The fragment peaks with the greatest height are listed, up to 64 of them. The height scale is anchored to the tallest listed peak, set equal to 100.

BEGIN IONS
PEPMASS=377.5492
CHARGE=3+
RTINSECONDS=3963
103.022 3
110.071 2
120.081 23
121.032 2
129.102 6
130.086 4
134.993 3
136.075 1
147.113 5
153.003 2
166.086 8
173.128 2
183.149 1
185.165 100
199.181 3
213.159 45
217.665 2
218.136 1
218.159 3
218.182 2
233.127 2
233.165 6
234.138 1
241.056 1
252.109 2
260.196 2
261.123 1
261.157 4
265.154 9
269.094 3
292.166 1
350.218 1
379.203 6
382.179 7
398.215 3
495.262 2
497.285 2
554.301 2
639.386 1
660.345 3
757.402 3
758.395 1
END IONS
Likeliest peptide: FLLPYVHNK, probability 99%
Elemental formula: C56H83N13O12
Monoisotopic mass: 1129.6284 Da
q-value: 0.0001
Source protein: Protein prenyltransferase alpha subunit repeat containing 1 (Ptar1, A0A494B9V8)
Observed mass: 1129.626 Da
Stretches of unproven order: F1-L2, H7-N8
Labelled peaks: 120.081 is immonium F, 379.203 is y6++, 233.165 is a2, 129.102 is y1-H2O, 147.113 is y1, 130.086 is y1-NH3, 261.157 is b2, 660.345 is y5, 757.402 is y6, 398.215 is y3, 497.285 is y4, 110.071 is immonium H, 136.075 is immonium Y

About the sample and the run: This one is from Mus musculus. Experimental condition: strain: C57BL/10J; extract: SDS lysate, MED FASP LysC and trypsin digest. Proteolysis: trypsin. Instrument used: Q Exactive HF. Fragmentation used: HCD.